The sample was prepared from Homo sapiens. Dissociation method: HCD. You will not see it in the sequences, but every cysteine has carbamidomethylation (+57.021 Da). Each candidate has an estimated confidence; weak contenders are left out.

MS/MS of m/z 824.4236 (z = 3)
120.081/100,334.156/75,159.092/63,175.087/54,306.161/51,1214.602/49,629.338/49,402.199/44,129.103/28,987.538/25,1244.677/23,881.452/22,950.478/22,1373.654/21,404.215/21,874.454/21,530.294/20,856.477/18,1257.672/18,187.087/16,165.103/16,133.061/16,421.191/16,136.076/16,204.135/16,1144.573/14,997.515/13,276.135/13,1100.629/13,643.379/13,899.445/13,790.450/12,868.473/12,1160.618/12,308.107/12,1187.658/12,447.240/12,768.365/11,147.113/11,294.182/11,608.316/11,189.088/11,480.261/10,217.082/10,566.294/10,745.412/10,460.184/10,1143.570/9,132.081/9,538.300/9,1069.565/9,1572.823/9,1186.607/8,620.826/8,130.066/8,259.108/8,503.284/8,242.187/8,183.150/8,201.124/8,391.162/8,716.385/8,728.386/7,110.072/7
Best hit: FWILDSHPFAPPICFLKPTAN
Confidence: high
Modifications: only the fixed ones; Mass error: -0.7 ppm; Bonds covered: 12 of 20; From protein: Ubiquitin-conjugating enzyme E2 variant 3 (UEVLD, Q8IX04); Location: 74-94; Organism: Homo sapiens; Precursor neutral mass: 2470.249 Da
Labelled peaks:
110.072	imm H
120.081	imm F
133.061	y1
159.092	imm W
242.187	internal LK
306.161	a2
308.107	internal CF
334.156	b2
402.199	y4
421.191	internal ICF
447.240	b3
530.294	y5
620.826	y11-NH3++
629.338	y11++
643.379	y6
728.386	internal PPICFL
790.450	y7
899.445	b7
950.478	y8
1069.565	y19++
1143.570	b9
1160.618	y10
1186.607	a10
1214.602	b10
1257.672	y11
1572.823	y14